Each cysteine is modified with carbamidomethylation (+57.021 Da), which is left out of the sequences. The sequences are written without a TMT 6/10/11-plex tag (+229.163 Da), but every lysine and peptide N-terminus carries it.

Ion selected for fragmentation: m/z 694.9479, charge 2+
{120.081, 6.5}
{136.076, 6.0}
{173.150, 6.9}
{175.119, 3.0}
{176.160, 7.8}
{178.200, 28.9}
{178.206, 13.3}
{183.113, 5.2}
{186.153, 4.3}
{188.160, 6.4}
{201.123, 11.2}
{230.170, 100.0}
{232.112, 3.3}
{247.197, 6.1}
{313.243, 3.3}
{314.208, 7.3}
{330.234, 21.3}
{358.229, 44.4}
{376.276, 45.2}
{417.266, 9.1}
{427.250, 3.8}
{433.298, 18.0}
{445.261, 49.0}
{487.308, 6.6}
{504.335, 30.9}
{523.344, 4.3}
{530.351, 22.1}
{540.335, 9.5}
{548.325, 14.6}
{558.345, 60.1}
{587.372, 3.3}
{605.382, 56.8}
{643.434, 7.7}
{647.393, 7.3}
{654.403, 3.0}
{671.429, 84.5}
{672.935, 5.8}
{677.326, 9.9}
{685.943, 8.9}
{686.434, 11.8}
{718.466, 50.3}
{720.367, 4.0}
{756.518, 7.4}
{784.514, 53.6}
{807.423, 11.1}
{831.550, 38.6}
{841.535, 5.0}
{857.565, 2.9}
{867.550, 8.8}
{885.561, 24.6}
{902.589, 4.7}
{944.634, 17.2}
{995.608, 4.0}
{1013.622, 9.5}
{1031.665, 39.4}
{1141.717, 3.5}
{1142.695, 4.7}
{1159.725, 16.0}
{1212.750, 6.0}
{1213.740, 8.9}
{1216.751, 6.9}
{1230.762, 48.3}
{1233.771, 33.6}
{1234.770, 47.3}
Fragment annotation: y1 +K (376.276), y2 +Q (504.335), y3 +T (605.382), y4 +L (718.466), y5 +L (831.550), y6 +L (944.634), y7 +S (1031.665), b1 +Q (358.229), b2 +S (445.261), b3 +L (558.345), b4 +L (671.429), b5 +L (784.514), b6 +T (885.561), b7 +Q (1013.622), y2-NH3 (487.308), y3-H2O (587.372), b2-H2O (427.250), b3-H2O (540.335), b4-NH3 (654.403), b6-H2O (867.550), b7-H2O (995.608), a1 (330.234), a2 (417.266), a3 (530.351), a4 (643.434), a5 (756.518), a6 (857.565), p-H2O^2+ (685.943), p-NH3^2+ (686.434), internal-SL-H2O (183.113), internal-SL (201.123), internal-SLL (314.208), cleaved tag (230.170)
Possible sequences:
#1 QSLLLTQK: 99%
Chemical formula: C57[13C]8H115N13[15N]2O17
Monoisotopic mass: 1387.8804 Da
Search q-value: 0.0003

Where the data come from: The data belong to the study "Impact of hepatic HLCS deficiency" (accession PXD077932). The sample is from Mus musculus. The peptides come from proteins digested with trypsin. The mass spectrometer used was Orbitrap Fusion Lumos, with HCD as the fragmentation method.